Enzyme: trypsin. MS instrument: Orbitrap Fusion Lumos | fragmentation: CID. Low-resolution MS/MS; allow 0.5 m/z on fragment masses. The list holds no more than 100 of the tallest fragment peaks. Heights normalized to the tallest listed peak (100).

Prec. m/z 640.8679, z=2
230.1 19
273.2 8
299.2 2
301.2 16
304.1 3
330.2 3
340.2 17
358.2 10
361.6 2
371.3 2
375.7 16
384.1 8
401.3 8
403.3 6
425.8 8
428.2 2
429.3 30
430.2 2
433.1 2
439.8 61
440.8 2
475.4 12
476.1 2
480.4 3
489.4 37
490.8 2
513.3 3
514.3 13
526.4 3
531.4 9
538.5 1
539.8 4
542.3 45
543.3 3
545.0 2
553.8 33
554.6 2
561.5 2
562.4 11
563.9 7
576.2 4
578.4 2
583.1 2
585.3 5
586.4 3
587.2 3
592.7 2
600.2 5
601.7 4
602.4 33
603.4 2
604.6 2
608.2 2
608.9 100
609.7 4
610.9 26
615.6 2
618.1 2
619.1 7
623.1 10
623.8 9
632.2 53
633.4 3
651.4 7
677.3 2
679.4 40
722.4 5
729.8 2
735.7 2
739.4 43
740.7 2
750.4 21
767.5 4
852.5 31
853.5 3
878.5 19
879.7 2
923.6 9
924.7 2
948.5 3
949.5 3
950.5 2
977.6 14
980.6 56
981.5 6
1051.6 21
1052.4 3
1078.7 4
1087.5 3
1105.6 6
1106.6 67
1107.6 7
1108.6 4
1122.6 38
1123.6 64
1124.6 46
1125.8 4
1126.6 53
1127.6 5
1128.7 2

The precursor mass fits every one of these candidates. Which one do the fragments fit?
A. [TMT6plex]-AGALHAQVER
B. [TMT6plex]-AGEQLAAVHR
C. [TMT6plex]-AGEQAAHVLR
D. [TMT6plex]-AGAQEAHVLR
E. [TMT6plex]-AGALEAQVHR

A fits best.

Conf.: high
Identified fragments:
304.1 y2 +ER
403.3 y3 +V
531.4 y4 +Q
602.4 y5 +A
739.4 y6 +H
852.5 y7 +L
923.6 y8 +A
980.6 y9 +G
490.8 y9^2
301.2 b1 +[TMT6plex]-A
358.2 b2 +G
429.3 b3 +A
542.3 b4 +L
679.4 b5 +H
750.4 b6 +A
375.7 b6^2
878.5 b7 +Q
439.8 b7^2
977.6 b8 +V
489.4 b8^2
1106.6 b9 +E
553.8 b9^2
513.3 y4-H2O
585.3 y5-NH3
722.4 y6-NH3
340.2 b2-H2O
273.2 a1
330.2 a2
401.3 a3
514.3 a4
651.4 a5
1078.7 a9
632.2 p-H2O^2
430.2 b3 iso1
543.3 b4 iso1
603.4 y5 iso1
853.5 y7 iso1
879.7 b7 iso1
924.7 y8 iso1
981.5 y9 iso1
1107.6 b9 iso1